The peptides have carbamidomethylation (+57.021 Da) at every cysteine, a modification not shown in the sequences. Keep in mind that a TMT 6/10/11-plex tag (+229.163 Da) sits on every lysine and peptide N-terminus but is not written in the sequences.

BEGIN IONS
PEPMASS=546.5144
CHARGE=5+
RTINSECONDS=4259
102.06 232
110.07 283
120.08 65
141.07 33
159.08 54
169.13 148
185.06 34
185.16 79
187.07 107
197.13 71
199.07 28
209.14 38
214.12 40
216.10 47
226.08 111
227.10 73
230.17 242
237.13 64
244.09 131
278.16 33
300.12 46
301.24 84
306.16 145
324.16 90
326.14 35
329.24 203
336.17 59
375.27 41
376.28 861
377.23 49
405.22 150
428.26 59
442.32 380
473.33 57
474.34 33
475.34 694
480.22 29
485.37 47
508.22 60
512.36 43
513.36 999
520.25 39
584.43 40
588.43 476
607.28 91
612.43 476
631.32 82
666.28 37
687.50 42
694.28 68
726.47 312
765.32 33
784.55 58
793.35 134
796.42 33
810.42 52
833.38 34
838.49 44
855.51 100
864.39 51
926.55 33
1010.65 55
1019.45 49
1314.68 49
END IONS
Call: VLAVNEAGESDPAHVPEPVLVK
Estimated confidence: 0.99
Modified residues: only the fixed ones; Precursor mass error: +5.2 ppm; Matched intensity: 85%; Bond coverage: 15 of 21
Assignments:
ion	m/z
imm(E)	102.06
imm(H)	110.07
GE-CO internal	159.08
VP-CO internal	169.13
GE internal	187.07
VP internal	197.13
HV-CO internal	209.14
VN internal	214.12
NE-CO internal	216.10
NE-H2O internal	226.08
PE internal	227.10
tag ion	230.17
HV internal	237.13
NE internal	244.09
SDP internal	300.12
a(1)	301.24
PAH internal	306.16
PEP internal	324.16
b(1)	329.24
y(1)	376.28
PAHV internal	405.22
b(2)	442.32
y(2)	475.34
a(3)	485.37
b(3)	513.36
a(4)	584.43
y(3)	588.43
b(4)	612.43
PAHVPE internal	631.32
y(4)	687.50
b(5)	726.47
y(5)	784.55
b(14)^2	810.42
b(6)-NH3	838.49
b(6)	855.51
b(7)	926.55
y(7)	1010.65
b(11)	1314.68

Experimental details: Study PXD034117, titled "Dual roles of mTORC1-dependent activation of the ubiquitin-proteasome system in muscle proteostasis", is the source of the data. Biological source: Mus musculus. Experimental condition: material: skeletal muscle. Proteins were subjected to digestion with trypsin. Source instrument: Q Exactive HF.